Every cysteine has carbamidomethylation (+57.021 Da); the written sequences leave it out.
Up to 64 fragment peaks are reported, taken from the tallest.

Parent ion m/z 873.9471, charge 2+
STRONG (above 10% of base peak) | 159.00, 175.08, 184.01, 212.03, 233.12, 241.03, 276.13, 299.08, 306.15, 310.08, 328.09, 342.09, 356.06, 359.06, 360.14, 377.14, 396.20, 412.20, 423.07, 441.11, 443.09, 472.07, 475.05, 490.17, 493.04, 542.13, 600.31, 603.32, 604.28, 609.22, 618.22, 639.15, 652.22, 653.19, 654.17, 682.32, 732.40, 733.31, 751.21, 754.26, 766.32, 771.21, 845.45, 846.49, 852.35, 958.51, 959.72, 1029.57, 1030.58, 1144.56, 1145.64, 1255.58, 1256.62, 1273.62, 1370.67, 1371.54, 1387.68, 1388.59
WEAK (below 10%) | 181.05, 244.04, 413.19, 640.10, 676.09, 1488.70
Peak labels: 175.08 (y1) | 276.13 (y2) | 377.14 (y3) | 490.17 (y4) | 603.32 (y5) | 732.40 (y6) | 845.45 (y7) | 958.51 (y8) | 1029.57 (y9) | 1144.56 (y10) | 1273.62 (y11) | 1387.68 (y12) | 1488.70 (y13) | 360.14 (b4) | 1370.67 (b13) | 184.01 (b2-H2O) | 241.03 (b3-H2O) | 342.09 (b4-H2O) | 771.21 (b8-H2O) | 604.28 (y5 iso1) | 733.31 (y6 iso1) | 846.49 (y7 iso1) | 1030.58 (y9 iso1) | 1145.64 (y10 iso1) | 1371.54 (b13 iso1) | 1388.59 (y12 iso1)
Peptide matches:
1) [+43.0058]-GTGTNEDALIEILTTR: medium, 70%
Neutral mass: 1745.880 Da

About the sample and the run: Enzyme: trypsin. The fragments were produced by HCD. The fragment scans are low resolution (about ±0.5 m/z).